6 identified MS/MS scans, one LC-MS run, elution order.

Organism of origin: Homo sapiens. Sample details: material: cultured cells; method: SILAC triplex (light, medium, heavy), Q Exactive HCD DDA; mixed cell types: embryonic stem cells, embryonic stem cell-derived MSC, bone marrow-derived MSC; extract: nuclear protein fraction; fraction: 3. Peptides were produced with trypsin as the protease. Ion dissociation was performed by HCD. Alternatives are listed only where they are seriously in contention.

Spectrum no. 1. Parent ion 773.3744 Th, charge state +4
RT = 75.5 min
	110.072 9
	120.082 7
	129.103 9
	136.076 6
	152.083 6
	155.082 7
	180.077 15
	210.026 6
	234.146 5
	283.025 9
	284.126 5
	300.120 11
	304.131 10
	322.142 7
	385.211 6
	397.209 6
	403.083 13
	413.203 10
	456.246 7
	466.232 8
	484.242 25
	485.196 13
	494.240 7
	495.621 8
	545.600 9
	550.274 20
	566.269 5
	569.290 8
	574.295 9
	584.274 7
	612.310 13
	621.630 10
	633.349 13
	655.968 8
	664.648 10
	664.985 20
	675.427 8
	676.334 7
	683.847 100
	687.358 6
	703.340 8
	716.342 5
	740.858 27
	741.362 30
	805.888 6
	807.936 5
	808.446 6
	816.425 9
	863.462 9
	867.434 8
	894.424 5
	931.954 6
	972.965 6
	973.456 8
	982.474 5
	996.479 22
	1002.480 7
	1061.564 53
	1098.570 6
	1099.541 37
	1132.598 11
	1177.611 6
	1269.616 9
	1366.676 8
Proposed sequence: RGSTRPLC[Carbamidomethyl]TGHQEPGVEEPGELEAAQER - 90%
Mass error: +3.2 ppm | Matched intensity: 38% | Taxon: Homo sapiens | Measured neutral mass: 3089.468 Da | Residues whose order the peaks leave open: R1-H11, P14-G15, G20-E21, A24-R28
Explained peaks:
mz,ion
110.072,Imm-H
284.126,int(EPG)
385.211,int(LEAA)
397.209,int(PGEL)
494.240,b13+++
545.600,b15+++
550.274,y10++
574.295,y5+
612.310,b11++
621.630,b17+++
664.648,b18+++
664.985,b18+++ 13C
676.334,b12++
703.340,y6+
740.858,b13++
741.362,b13++ 13C
805.888,y15++
816.425,y7+
867.434,b16++
931.954,b17++
996.479,b18++
1002.480,y9+
1099.541,y10+

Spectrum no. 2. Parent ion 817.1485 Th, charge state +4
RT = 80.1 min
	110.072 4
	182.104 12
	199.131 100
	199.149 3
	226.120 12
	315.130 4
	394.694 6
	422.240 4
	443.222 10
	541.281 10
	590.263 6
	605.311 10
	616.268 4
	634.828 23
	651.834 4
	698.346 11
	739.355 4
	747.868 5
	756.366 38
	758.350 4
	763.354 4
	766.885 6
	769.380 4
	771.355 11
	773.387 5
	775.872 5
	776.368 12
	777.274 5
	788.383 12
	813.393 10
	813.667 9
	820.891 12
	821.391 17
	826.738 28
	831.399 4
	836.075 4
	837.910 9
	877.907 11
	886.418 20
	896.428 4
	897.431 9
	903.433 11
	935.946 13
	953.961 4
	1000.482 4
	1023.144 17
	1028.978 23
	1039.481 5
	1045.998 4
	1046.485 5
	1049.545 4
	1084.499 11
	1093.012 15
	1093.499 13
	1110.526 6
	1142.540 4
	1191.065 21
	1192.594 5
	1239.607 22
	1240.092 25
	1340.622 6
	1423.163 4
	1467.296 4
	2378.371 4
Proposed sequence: [Acetyl]-RPQYSNPPVQGEVMEGADNQGAGEQGRPVR - 90%
Mass error: +9.7 ppm | Matched intensity: 58% | Taxon: Homo sapiens | Measured neutral mass: 3264.565 Da | Residues whose order the peaks leave open: P2-N6, G16-D18, N19-R30
Explained peaks:
mz,ion
226.120,int(PQ)
315.130,int(QGE)
394.694,b6++
422.240,int(PPVQ)
443.222,b7++
541.281,b9++
590.263,int(PQYSN)
605.311,b10++
634.828,y12++
698.346,b12++
739.355,b13-NH3++
747.868,b13++
756.366,y15++
771.355,b6-NH3+
788.383,b6+
813.393,b14++
820.891,y16++
821.391,y16++ 13C
826.738,y24+++
877.907,b15++
886.418,y17++
897.431,b16-H2O++
935.946,y18++
1000.482,y19++
1023.144,y29+++
1028.978,y20++
1084.499,y21-NH3++
1093.012,y21++
1142.540,y22++
1191.065,y23++
1192.594,b10-NH3+
1239.607,y24++

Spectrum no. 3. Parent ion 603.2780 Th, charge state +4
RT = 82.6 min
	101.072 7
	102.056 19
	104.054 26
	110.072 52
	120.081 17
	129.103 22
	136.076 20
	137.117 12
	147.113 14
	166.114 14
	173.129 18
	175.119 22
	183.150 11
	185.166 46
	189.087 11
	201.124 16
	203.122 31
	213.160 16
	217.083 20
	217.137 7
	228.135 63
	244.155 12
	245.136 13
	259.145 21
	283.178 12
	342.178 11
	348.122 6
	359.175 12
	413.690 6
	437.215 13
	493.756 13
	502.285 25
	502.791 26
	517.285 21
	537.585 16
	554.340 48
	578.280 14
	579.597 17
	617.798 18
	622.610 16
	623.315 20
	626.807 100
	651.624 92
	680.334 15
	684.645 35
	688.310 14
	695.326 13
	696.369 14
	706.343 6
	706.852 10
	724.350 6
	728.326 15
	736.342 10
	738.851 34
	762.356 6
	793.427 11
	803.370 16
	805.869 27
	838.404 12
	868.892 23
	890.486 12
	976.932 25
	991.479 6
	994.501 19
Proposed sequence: GGLMVSEMESHPPSQGPGDGERR - 99%
Mass error: +1.1 ppm | Matched intensity: 53% | Taxon: Homo sapiens | Measured neutral mass: 2409.083 Da | Residues whose order the peaks leave open: G1-L3, S10-H11, P13-D19, G20-E21
Explained peaks:
mz,ion
101.072,Imm-Q
102.056,Imm-E
104.054,Imm-M
110.072,Imm-H
166.114,y2++
175.119,y1+
189.087,int(SE-CO)
217.083,int(SE)
228.135,b3+
259.145,y4++
348.122,int(SEM)
359.175,b4+
413.690,y8-NH3++
517.285,y4+
578.280,y11++
579.597,y16+++
617.798,y12-H2O++
622.610,y17+++
626.807,y12++
651.624,y18+++
684.645,y19+++
728.326,y20+++
738.851,y14++
803.370,y15++
868.892,y16++
976.932,y18++

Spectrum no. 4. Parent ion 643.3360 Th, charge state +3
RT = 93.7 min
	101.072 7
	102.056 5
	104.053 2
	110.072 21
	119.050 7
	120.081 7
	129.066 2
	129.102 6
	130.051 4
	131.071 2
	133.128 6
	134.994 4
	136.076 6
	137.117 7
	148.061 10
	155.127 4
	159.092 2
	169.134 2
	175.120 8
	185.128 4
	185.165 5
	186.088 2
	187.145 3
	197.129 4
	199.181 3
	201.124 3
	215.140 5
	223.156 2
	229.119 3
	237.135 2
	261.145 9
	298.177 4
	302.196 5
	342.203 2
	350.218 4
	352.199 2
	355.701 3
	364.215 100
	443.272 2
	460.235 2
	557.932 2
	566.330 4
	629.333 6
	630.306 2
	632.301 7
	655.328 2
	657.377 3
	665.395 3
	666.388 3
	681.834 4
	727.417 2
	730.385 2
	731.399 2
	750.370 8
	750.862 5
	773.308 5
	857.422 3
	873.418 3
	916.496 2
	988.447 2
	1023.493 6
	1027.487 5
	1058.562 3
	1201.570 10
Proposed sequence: LTTLHVYEEDPREAVR - 90%
Mass error: +3.2 ppm | Matched intensity: 56% | Taxon: Homo sapiens | Measured neutral mass: 1926.986 Da | Residues whose order the peaks leave open: L1-T2, T3-L4, Y7-D10, P11-V15
Explained peaks:
mz,ion
102.056,Imm-E
110.072,Imm-H
136.076,Imm-Y
175.120,y1+
187.145,a2+
197.129,b2-H2O+
215.140,b2+
237.135,int(HV)
298.177,b3-H2O+
350.218,int(LHV)
352.199,int(TLH)
355.701,y6-NH3++
364.215,y6++
566.330,b5+
632.301,y10++
665.395,b6+
681.834,y11++
727.417,y6+
750.370,y12++
857.422,y14++
1201.570,b10+

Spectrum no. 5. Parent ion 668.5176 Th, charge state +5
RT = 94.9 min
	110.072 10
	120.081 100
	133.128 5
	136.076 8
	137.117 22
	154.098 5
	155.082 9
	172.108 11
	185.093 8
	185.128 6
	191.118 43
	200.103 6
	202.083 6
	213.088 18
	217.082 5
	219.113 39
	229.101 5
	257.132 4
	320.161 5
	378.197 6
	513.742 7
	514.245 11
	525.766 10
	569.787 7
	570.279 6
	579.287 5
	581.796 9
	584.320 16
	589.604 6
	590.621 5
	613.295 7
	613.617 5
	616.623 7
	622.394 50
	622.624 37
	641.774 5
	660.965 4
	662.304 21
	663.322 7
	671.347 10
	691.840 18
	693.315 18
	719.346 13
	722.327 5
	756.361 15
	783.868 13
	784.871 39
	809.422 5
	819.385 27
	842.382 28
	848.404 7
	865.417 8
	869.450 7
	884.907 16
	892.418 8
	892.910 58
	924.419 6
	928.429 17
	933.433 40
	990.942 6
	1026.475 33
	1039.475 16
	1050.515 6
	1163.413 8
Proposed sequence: QAPPHIELSNSSPDPMAEAERTN[Deamidated]GHSPSQPR - 90%
Mass error: +4.0 ppm | Matched intensity: 32% | Taxon: Homo sapiens | Measured neutral mass: 3337.552 Da | Residues whose order the peaks leave open: Q1-A2, P3-S11, A19-H25, P27-R31
Explained peaks:
mz,ion
110.072,Imm-H
172.108,a2+
200.103,b2+
257.132,b5-H2O++
378.197,b7-H2O++
514.245,b5-NH3+
579.287,b11-NH3++
584.320,y5+
622.624,y17+++
660.965,y18+++
671.347,y6+
693.315,y19+++
719.346,y13++
722.327,y20+++
756.361,b7-NH3+
783.868,y14++
819.385,y15++
848.404,y8-NH3+
869.450,b8-NH3+
884.907,y16++
924.419,y17-H2O++
933.433,y17++
990.942,y18++
1039.475,y19++

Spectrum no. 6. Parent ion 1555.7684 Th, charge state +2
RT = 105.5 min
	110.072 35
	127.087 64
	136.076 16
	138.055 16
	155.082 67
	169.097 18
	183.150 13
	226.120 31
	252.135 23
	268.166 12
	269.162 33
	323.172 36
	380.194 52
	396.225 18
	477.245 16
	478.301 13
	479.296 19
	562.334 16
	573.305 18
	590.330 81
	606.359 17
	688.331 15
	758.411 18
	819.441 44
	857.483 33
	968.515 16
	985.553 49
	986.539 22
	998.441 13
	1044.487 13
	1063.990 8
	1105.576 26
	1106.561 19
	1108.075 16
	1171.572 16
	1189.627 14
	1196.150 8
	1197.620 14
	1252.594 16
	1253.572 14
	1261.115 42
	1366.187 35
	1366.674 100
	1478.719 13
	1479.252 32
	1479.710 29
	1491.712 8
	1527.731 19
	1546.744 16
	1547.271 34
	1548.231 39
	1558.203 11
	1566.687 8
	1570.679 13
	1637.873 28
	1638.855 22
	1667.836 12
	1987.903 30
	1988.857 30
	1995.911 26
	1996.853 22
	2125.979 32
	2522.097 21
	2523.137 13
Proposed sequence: GPPQPLPAVQPSGPINMEETRPEGSYFSK - 90%
Mass error: +1.4 ppm | Matched intensity: 51% | Taxon: Homo sapiens | Measured neutral mass: 3109.522 Da | Residues whose order the peaks leave open: G1-P2, P7-A8, P11-E19, T20-E23, G24-K29
Explained peaks:
mz,ion
127.087,a2+
136.076,Imm-Y
155.082,b2+
169.097,int(PA)
226.120,int(PQ)
252.135,b3+
268.166,int(PAV)
323.172,int(PPQ)
380.194,b4+
396.225,int(PAVQ)
477.245,b5+
478.301,int(PLPAV)
562.334,a6+
573.305,b6-NH3+
590.330,b6+
606.359,int(PLPAVQ)
688.331,y6+
758.411,b8+
857.483,b9+
968.515,b10-NH3+
985.553,b10+
1171.572,y10+
1252.594,y23-NH3++
1261.115,y23++
1366.187,y25++
1478.719,y27++
1546.744,p-H2O++
1547.271,p-NH3++
2125.979,y19+